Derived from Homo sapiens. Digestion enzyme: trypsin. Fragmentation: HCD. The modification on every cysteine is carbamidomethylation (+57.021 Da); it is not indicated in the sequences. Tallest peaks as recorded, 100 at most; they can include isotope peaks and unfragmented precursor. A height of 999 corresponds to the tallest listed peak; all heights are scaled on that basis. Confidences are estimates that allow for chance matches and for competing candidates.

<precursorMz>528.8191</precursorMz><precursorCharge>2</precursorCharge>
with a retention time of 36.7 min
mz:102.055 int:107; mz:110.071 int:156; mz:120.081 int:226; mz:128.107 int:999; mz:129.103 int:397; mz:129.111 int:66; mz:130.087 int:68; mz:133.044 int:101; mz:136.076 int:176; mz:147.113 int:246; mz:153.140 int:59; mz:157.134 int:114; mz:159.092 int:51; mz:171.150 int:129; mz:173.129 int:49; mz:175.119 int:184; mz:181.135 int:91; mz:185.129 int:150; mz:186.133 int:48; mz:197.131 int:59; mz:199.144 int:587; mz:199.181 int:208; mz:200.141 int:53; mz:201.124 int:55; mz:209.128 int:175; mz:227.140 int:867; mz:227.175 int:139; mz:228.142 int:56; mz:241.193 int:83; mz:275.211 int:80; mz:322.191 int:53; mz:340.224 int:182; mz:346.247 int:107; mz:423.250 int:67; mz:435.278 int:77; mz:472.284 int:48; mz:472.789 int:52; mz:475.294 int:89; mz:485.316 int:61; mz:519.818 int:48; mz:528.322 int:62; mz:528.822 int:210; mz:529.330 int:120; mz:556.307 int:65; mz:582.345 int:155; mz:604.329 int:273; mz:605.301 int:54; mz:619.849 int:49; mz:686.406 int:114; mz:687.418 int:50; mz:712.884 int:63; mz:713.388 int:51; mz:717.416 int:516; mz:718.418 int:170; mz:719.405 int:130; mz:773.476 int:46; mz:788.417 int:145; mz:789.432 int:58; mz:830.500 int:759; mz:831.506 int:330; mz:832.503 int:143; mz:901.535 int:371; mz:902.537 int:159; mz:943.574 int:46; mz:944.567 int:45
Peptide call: [Acetyl]-IALLEEAKK
Est. probability: 99%
PTMs: acetylation on the N-terminus
Calculated monoisotopic mass: 1055.6227 Da
Protein: Radixin (RDX, P35241)
Taxon: Homo sapiens
Neutral mass: 1055.624 Da
Order not shown by the fragments: none
Peak assignments: {"102.06": "imm. E", "128.11": "a1", "129.10": "y1-H2O", "129.11": "a1 M+1", "130.09": "y1-NH3", "147.11": "y1", "157.13": "internal AL-CO", "185.13": "internal AL", "186.13": "internal AL M+1", "199.14": "a2", "199.18": "internal LL-CO", "200.14": "internal AK", "209.13": "b2-H2O", "227.14": "b2", "227.18": "internal LL", "228.14": "b2 M+1", "275.21": "y2", "340.22": "b3", "346.25": "y3", "475.29": "y4", "519.82": "prec-H2O^2", "528.82": "prec^2", "582.35": "b5", "604.33": "y5", "717.42": "y6", "718.42": "y6 M+1", "830.50": "y7", "831.51": "y7 M+1", "832.50": "y7 M+2", "901.54": "y8", "902.54": "y8 M+1"}